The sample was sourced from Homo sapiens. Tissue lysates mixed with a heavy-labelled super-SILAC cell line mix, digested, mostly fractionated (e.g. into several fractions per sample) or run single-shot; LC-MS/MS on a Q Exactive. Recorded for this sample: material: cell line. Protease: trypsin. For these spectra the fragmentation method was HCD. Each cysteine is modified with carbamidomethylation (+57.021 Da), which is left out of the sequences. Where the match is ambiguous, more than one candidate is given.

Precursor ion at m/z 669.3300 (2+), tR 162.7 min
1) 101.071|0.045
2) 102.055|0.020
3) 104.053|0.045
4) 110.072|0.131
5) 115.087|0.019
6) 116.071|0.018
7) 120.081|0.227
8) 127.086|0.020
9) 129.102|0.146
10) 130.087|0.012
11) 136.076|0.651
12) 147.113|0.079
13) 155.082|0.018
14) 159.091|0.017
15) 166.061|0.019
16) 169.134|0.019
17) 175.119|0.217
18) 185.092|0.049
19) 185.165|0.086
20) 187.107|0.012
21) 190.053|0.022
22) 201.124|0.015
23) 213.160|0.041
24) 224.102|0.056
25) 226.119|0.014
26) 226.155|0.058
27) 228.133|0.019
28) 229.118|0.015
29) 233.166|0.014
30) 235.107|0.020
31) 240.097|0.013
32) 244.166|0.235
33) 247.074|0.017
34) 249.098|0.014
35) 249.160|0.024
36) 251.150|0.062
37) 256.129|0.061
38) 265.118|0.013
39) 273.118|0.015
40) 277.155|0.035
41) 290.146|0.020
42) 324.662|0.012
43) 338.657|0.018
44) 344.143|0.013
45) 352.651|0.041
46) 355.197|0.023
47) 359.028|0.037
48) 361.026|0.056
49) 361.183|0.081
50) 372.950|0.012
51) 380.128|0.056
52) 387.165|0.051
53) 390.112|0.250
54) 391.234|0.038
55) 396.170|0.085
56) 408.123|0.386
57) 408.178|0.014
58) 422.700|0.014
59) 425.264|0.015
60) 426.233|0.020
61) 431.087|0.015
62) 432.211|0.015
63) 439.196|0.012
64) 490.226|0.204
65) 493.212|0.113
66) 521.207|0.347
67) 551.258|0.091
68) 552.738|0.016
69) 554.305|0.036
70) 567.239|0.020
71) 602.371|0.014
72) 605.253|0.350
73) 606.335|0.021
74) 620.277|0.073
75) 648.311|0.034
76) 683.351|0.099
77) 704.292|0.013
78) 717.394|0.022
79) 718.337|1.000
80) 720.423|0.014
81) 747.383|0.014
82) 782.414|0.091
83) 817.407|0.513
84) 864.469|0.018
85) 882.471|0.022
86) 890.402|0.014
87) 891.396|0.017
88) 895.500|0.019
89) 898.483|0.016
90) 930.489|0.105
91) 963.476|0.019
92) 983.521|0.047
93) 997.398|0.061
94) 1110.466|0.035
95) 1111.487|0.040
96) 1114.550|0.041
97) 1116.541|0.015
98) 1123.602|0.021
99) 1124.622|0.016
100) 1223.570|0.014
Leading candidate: [Acetyl]-TTYLVLDEADR
Reliability: probable
Not ruled out: none
Modified residues: acetylation on the N-terminus
Mass error: -4.2 ppm
Matched intensity: 46%
Bond coverage: 8 of 10
Protein match: Probable ATP-dependent RNA helicase DDX5 (DDX5, P17844)
Location: 242-252
Species: Homo sapiens
Stretches of unproven order: T1-Y3
Matched peaks: 102.055 immonium E | 116.071 a1 | 136.076 immonium Y | 175.119 y1 | 185.165 int. LV-CO | 201.124 int. LD-CO | 213.160 int. LV | 229.118 int. LD | 249.160 int. YL-CO | 265.118 int. TY | 273.118 y2-NH3 | 277.155 int. YL | 290.146 y2 | 361.183 y3 | 408.178 b3 | 490.226 y4 | 605.253 y5 | 718.337 y6 | 817.407 y7 | 930.489 y8